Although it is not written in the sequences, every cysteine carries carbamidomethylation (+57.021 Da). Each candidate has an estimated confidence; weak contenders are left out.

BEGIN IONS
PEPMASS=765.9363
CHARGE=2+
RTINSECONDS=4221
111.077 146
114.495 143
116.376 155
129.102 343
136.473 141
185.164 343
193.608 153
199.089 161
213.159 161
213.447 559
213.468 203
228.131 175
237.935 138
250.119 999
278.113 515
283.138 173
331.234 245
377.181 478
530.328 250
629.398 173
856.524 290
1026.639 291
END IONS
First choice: NYVQGINLVQAK(prop)K [fairly high, 85%]
Formula: C69H115N19O20
Matched intensity: 61%
Cleavages seen: 6 of 12
Source protein: Large ribosomal subunit protein bL12m (Mrpl12, Q9DB15)
Residues: 154-166
Organism: Mus musculus
Order taken from the database: N1-Y2, Q4-I6, N7-L8, Q10-A11, K12-K13
Matched peaks: 129.102 -> y1-H2O | 185.164 -> LV-CO internal | 213.159 -> LV internal | 250.119 -> a2 | 278.113 -> b2 | 331.234 -> y2 | 377.181 -> b3 | 530.328 -> y4 | 629.398 -> y5 | 856.524 -> y7

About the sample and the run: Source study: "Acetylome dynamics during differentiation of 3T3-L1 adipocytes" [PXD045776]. Organism: Mus musculus. Sample details: strain: 3T3-L1; material: differentiating adipocyte cells; extract: acetyl-lysine peptide immunoaffinity enrichment. Digest: trypsin. Acquisition was done on Q Exactive HF.